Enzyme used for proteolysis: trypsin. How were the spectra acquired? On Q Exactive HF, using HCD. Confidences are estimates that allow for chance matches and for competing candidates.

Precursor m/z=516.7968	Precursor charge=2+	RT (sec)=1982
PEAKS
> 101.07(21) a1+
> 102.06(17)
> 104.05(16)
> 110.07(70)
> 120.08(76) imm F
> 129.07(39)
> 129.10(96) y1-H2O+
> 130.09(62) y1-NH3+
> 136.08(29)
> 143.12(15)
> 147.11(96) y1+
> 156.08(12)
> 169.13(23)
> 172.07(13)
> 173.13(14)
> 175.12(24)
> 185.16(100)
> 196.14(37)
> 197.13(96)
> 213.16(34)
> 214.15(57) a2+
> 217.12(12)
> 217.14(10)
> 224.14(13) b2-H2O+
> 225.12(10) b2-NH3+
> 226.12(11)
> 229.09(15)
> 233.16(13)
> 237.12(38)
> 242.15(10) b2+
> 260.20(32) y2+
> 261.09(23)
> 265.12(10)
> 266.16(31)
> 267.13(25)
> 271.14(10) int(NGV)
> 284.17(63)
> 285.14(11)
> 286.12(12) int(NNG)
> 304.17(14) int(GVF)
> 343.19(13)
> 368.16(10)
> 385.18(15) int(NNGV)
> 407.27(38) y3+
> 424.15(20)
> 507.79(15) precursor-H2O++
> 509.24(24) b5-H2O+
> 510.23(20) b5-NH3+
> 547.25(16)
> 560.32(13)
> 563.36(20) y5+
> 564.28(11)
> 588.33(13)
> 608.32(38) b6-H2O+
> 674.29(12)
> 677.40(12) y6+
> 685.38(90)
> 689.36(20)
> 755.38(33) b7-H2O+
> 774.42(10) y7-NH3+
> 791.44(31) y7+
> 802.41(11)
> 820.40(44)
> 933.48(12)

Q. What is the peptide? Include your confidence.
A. QINNGVFIK (high, 99%)
Probable co-eluting peptide: VLMEYIHK, 2+, precursor 516.78. Ions: b2+ 213.16, y2+ 284.17, y4+ 560.32, y5+ 689.36, y6+ 820.40, y7+ 933.48